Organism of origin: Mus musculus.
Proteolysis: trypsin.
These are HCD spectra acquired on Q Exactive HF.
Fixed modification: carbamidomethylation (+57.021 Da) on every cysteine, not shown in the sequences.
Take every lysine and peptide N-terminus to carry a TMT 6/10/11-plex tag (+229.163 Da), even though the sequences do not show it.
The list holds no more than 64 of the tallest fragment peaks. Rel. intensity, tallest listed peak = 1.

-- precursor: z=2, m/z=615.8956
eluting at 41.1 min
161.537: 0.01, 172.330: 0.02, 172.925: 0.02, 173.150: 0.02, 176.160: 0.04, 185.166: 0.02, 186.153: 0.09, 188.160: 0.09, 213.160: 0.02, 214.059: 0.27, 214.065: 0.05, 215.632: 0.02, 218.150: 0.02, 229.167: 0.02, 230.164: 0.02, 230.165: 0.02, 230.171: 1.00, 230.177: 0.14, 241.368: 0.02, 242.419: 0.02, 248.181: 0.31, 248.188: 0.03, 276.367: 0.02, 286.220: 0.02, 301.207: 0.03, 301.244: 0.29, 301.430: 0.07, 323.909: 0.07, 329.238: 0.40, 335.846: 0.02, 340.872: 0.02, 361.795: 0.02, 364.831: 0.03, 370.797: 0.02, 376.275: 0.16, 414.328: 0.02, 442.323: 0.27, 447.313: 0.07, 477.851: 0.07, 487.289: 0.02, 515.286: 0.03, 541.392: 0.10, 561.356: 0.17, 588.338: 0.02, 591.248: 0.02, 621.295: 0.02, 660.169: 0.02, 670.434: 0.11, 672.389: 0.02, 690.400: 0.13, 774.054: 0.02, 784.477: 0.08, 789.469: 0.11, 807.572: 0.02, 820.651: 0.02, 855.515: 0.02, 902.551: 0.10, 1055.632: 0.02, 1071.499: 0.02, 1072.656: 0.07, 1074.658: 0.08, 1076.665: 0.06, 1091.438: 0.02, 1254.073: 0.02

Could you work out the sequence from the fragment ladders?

A neutral mass of 1229.777 Da follows from the precursor at m/z 615.8956 with charge 2+.

In the y series, reading runs from the C-terminus and begins at water plus a proton (19.018):
y1 376.275: +357.257 = K(+229.16)
y2 447.313: +71.038 = A
y3 561.356: +114.043 = N
y4 690.400: +129.044 = E
y5 789.469: +99.069 = V
y6 902.551: +113.082 = L/I
Last y -> MH+ (whole peptide): 328.23 = V with the terminal +229.16

Beginning at a proton (1.007), read the b ions from the N-terminus:
b1 329.238: +328.231 = V with the terminal +229.16
b2 442.323: +113.085 = L/I
b3 541.392: +99.069 = V
b4 670.434: +129.042 = E
b5 784.477: +114.043 = N
b6 855.515: +71.038 = A
The gap from the last b ion to the whole peptide (MH+, less water) is 357.26, which corresponds to K(+229.16)

VLVENAK matches; calculated mass 1229.775 Da. Note that the steps do not separate L from I.

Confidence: 99%
Peak labels: 376.275 -> y1 | 447.313 -> y2 | 561.356 -> y3 | 690.400 -> y4 | 789.469 -> y5 | 902.551 -> y6 | 329.238 -> b1 | 442.323 -> b2 | 541.392 -> b3 | 670.434 -> b4 | 784.477 -> b5 | 855.515 -> b6 | 672.389 -> y4-H2O | 301.244 -> a1 | 414.328 -> a2 | 185.166 -> LV-CO internal | 213.160 -> LV internal | 230.171 -> intact tag